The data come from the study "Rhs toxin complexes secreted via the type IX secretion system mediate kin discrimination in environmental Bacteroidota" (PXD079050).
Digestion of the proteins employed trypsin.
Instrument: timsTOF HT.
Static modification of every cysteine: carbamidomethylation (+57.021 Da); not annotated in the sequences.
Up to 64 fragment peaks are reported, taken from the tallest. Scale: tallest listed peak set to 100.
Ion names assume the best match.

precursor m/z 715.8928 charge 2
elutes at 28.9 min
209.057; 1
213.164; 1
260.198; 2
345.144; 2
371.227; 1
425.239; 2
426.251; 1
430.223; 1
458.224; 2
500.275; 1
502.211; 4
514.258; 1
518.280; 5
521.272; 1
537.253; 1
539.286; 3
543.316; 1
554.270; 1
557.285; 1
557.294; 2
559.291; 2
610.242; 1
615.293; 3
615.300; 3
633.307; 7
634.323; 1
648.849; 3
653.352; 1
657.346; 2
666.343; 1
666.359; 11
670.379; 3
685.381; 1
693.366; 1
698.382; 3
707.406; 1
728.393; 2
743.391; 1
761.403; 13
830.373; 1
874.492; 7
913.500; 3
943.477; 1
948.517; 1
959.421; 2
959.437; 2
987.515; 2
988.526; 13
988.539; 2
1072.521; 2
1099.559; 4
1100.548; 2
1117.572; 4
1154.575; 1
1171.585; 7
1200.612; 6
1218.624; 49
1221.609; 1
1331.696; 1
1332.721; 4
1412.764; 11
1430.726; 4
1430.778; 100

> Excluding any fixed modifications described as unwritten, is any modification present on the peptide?
None to report.

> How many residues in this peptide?
12 residues long.

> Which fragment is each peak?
{"260.198": "y2 +LK", "518.280": "y4 +EE", "633.307": "y5 +D", "761.403": "y6 +K", "874.492": "y7 +I", "988.526": "y8 +N", "1117.572": "y9 +E", "559.291": "y9^2", "1218.624": "y10 +T", "1331.696": "y11 +L", "666.359": "y11^2", "557.294": "b5", "670.379": "b6 +I", "913.500": "b8 +KD", "1171.585": "b10 +EE", "371.227": "y3-H2O", "500.275": "y4-H2O", "615.300": "y5-H2O", "743.391": "y6-H2O", "1099.559": "y9-H2O", "1100.548": "y9-NH3", "1200.612": "y10-H2O", "657.346": "y11-H2O^2", "425.239": "b4-H2O", "539.286": "b5-H2O", "653.352": "b6-NH3", "1154.575": "b10-NH3", "634.323": "b11-NH3^2", "1430.778": "precursor", "345.144": "internal TEN", "458.224": "internal LTEN"}

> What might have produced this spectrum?
1. VLTENIKDEELK [high]

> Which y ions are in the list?
y2, y4, y5, y6, y7, y8, y9, y10 and y11.

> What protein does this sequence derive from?
tRNA-(Ms[2]io[6]A)-hydroxylase (D1631_03930, A0A3M7TC54), residues 125 to 136; the same sequence is also encoded elsewhere (other genes: 1).